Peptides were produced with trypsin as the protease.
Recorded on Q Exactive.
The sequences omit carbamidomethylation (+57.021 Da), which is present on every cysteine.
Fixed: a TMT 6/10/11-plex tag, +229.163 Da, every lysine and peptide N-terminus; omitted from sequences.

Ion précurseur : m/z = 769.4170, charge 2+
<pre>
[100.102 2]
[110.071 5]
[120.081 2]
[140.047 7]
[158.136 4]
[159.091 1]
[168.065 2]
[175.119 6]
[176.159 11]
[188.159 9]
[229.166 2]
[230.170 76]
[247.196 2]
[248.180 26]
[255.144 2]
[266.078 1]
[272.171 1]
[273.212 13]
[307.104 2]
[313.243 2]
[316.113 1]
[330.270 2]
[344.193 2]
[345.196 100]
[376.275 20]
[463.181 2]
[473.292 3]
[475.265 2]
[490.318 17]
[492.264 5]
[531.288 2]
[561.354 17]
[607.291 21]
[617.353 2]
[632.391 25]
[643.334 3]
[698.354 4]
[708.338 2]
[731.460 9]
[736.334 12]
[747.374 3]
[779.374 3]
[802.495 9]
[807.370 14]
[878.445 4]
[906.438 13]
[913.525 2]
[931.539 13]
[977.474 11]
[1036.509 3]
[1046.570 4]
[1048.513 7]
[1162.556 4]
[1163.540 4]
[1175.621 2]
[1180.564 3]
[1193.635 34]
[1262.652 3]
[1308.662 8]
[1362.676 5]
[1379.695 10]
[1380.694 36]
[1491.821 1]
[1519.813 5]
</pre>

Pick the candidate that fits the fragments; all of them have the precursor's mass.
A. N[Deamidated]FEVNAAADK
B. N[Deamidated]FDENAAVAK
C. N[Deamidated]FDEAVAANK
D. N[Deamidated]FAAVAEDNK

C
Matched b and y ion counts: 6 for A, 10 for B, 18 for C and 8 for D.

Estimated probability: 99%
Assignments:
ion	m/z
F immonium	120.081
intact tag	230.170
internal DEA	316.113
b1	345.196
y1	376.275
internal FDEA	463.181
y2-NH3	473.292
y2	490.318
b2	492.264
y3	561.354
b3	607.291
y4	632.391
a4	708.338
y5	731.460
b4	736.334
a5	779.374
y6	802.495
b5	807.370
a6	878.445
b6	906.438
y7-H2O	913.525
y7	931.539
b7	977.474
y8	1046.570
b8	1048.513
b9	1162.556
y9-H2O	1175.621
y9	1193.635